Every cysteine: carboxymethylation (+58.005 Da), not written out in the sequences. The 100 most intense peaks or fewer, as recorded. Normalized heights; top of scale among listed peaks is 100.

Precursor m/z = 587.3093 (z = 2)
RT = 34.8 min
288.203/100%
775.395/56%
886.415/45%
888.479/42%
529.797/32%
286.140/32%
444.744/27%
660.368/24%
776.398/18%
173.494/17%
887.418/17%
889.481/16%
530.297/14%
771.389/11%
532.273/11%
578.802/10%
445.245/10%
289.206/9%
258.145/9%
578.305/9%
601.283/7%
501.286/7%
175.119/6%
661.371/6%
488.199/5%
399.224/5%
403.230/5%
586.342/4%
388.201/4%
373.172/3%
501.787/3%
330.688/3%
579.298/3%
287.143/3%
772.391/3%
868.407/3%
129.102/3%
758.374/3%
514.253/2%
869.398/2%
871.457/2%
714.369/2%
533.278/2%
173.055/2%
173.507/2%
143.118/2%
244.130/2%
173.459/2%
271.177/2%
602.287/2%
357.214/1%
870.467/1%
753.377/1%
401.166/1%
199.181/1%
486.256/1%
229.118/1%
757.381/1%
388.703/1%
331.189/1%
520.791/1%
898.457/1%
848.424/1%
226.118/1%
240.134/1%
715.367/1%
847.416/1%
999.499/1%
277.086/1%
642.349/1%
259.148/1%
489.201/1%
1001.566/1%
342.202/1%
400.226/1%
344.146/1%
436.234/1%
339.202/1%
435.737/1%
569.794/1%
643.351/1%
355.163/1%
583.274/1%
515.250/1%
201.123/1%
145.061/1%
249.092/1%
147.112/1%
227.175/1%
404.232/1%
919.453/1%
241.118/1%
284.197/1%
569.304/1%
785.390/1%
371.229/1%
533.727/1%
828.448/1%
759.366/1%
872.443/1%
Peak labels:
175.119  y1+
288.203  y2+
403.230  y3+
532.273  y4+
660.368  y5+
330.688  y5++
775.395  y6+
388.201  y6++
888.479  y7+
444.744  y7++
1001.566  y8+
501.286  y8++
529.797  y9++
173.055  b2+
286.140  b3+
399.224  b4+
514.253  b5+
642.349  b6+
771.389  b7+
886.415  b8+
999.499  b9+
271.177  y2-NH3+
515.250  y4-NH3+
757.381  y6-H2O+
758.374  y6-NH3+
870.467  y7-H2O+
871.457  y7-NH3+
435.737  y7-H2O++
436.234  y7-NH3++
520.791  y9-H2O++
753.377  b7-H2O+
868.407  b8-H2O+
145.061  a2+
258.145  a3+
371.229  a4+
486.256  a5+
578.305  precursor-H2O++
578.802  precursor-NH3++
199.181  II-CO internal
201.123  ID-CO internal
227.175  II internal
229.118  ID internal
244.130  DK internal
284.197  GII internal
342.202  IID internal
355.163  DKE-H2O internal
357.214  IDK internal
373.172  DKE internal
488.199  DKED internal
259.148  a3+ isotope
287.143  b3+ isotope
289.206  y2+ isotope
331.189  y5++ isotope
388.703  y6++ isotope
400.226  b4+ isotope
404.232  y3+ isotope
445.245  y7++ isotope
489.201  DKED internal isotope
501.787  y8++ isotope
530.297  y9++ isotope
533.278  y4+ isotope
579.298  precursor-NH3++ isotope
643.351  b6+ isotope
661.371  y5+ isotope
772.391  b7+ isotope
776.398  y6+ isotope
887.418  b8+ isotope
889.481  y7+ isotope
Proposed sequence: DGIIDKEDLR
Probability: 99%
PTMs: none | Error: +0.3 ppm | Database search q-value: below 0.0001 | Precursor neutral mass: 1172.604 Da

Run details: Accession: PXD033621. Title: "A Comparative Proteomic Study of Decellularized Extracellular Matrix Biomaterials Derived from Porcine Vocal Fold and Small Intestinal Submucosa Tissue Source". The biological source of the sample is Sus scrofa. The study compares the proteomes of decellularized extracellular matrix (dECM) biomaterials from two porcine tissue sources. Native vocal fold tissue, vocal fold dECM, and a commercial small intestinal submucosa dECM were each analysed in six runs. Protease used: trypsin. Instrument = Orbitrap Fusion.